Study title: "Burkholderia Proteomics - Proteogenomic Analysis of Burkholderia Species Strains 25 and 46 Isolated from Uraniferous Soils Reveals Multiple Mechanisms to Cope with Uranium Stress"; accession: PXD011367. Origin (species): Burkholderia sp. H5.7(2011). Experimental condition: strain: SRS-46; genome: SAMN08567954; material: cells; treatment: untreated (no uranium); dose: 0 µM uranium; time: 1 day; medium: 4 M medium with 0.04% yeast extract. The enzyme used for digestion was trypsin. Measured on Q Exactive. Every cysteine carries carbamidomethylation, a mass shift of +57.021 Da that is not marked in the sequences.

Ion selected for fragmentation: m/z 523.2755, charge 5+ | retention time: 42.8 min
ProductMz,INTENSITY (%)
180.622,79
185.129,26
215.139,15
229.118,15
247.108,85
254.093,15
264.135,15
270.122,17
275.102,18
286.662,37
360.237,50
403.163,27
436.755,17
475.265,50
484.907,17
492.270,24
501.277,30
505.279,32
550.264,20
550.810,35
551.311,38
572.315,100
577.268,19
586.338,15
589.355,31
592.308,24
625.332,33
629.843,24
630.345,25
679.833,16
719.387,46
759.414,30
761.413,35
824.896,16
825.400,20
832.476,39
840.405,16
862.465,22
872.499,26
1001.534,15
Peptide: QYEWENIKPQVDHIIFPDGKR
Reliability: 70%
Could also be: QYQWENIKPQVDHIIFPDGKR at M+1 (confidence 20%)
More than one peptide fits the precursor and some of the fragments.
Ions assigned, assuming the first:
y3	360.237
y3++	180.622
y4	475.265
y5	572.315
y5++	286.662
y6	719.387
y7	832.476
y13++	761.413
b2-NH3	275.102
b3-H2O	403.163
b13-H2O++	825.400
a2	264.135